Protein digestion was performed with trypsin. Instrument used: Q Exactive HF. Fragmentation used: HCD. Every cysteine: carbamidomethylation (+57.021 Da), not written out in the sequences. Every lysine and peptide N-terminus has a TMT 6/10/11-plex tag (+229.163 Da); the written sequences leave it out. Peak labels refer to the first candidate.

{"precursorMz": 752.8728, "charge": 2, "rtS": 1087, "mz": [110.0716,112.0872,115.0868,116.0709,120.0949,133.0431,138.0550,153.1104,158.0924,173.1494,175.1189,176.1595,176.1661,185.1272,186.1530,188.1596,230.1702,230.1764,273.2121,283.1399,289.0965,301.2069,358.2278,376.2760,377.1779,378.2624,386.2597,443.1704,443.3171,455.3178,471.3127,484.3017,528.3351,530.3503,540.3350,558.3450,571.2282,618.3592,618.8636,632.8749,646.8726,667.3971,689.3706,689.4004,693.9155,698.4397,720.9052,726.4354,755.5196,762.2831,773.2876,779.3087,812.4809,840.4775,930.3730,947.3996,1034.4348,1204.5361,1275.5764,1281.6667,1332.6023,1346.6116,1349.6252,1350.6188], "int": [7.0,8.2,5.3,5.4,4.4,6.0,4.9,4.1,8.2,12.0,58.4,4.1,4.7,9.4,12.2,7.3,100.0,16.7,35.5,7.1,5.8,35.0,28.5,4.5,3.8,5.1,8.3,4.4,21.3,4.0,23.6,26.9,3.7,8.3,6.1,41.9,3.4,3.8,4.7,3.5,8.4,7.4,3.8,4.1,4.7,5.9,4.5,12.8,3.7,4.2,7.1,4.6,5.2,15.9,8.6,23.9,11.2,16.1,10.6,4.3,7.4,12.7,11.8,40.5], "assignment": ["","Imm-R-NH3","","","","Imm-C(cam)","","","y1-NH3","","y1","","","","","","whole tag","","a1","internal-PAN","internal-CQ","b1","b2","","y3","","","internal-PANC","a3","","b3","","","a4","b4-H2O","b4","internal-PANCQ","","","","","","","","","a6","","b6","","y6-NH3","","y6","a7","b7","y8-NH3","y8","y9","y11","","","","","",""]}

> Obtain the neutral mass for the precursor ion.
1503.731 Da, calculated as (m/z − 1.00728) × 2.

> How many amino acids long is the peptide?
Residues: 12.

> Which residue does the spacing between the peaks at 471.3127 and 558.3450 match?
The interval measures 87.0323 and matches serine (S), residue mass 87.0320.

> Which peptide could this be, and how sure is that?
AGLSPANCQSDR (99%)